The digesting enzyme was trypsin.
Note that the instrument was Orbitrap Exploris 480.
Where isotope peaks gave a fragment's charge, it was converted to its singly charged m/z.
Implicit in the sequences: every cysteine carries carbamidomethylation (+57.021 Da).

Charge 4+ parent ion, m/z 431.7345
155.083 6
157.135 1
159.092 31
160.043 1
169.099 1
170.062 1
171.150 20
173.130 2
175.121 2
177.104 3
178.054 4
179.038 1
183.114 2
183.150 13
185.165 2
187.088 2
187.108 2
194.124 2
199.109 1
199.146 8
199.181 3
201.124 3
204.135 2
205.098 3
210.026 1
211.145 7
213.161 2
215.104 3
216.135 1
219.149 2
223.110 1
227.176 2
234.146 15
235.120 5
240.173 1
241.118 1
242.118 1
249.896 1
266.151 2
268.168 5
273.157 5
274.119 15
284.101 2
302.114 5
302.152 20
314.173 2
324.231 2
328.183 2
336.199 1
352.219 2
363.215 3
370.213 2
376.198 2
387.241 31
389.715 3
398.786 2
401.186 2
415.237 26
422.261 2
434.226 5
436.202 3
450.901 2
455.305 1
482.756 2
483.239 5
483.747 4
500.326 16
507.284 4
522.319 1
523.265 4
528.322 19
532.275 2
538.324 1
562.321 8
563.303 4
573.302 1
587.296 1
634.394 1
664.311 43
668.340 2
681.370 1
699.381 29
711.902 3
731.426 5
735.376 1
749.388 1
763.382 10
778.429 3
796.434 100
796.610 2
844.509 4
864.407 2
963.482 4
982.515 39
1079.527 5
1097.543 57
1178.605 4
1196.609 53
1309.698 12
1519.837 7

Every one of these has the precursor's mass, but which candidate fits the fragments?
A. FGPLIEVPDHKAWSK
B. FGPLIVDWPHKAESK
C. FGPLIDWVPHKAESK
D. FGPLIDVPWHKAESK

FGPLIVDWPHKAESK (B).

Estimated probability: 99%
Marked peaks: int(GP) at 155.083 | imm W at 159.092 | a2 at 177.104 | int(PL-28) at 183.150 | int(IV-28) at 185.165 | b2-18 at 187.088 | int(VD-28) at 187.108 | int(LI-28) at 199.181 | b2 at 205.098 | int(PL) at 211.145 | int(IV) at 213.161 | int(VD) at 215.104 | y2-18 at 216.135 | int(LI) at 227.176 | y2 at 234.146 | int(PH) at 235.120 | y7(3+) at 266.151 | int(GPL) at 268.168 | int(DW-28) at 274.119 | int(DW) at 302.114 | b3 at 302.152 | int(PLI) at 324.231 | int(PHK) at 363.215 | a4 at 387.241 | y7-18(2+) at 389.715 | int(VDW) at 401.186 | b4 at 415.237 | y4 at 434.226 | y8-18(2+) at 482.756 | a5 at 500.326 | y13(3+) at 507.284 | b5 at 528.322 | int(PLIVD) at 538.324 | y5 at 562.321 | b12(2+) at 681.370 | y6 at 699.381 | y12(2+) at 711.902 | y7-18 at 778.429 | y7 at 796.434 | y8 at 982.515 | y9-18 at 1079.527 | y9 at 1097.543 | y10-18 at 1178.605 | y10 at 1196.609 | y11 at 1309.698 | y13 at 1519.837